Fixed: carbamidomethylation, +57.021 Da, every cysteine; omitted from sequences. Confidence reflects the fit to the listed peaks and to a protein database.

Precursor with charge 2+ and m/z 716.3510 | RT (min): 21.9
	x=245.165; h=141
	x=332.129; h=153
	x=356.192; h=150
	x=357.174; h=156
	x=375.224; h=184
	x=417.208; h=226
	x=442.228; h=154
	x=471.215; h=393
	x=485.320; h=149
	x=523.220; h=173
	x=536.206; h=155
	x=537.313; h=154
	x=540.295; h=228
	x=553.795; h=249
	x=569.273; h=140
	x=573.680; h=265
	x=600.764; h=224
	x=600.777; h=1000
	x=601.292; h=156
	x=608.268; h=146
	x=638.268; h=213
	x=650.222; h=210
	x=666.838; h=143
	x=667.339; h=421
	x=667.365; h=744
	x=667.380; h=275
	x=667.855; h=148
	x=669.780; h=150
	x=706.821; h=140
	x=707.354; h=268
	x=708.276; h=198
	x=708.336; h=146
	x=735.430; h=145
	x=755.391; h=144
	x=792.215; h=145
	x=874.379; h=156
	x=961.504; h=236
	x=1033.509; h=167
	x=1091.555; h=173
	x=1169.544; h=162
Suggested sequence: NLQDPVPKES(+79.97)PK (high)
Modifications: phosphorylation on S10; Intensity explained: 31%; Bonds covered: 3 of 11; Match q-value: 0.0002; Source protein: Centromere-associated protein E (CENPE, Q02224); Protein's organism: Homo sapiens; Precursor neutral mass: 1430.687 Da
Fragment annotation:
356.19 → b3
357.17 → LQD internal
442.23 → y4-98
471.22 → b4
553.80 → y10-98^2+
667.34 → b6
667.37 → prec-98^2+
667.38 → y6-98
707.35 → prec-18^2+

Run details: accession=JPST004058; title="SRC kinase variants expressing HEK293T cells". In terms of species, the sample is from Homo sapiens. Recorded for this sample: strain: HEK293T; material: cell lysate; extract: TiO2 phosphopeptide enrichment. Protease: trypsin.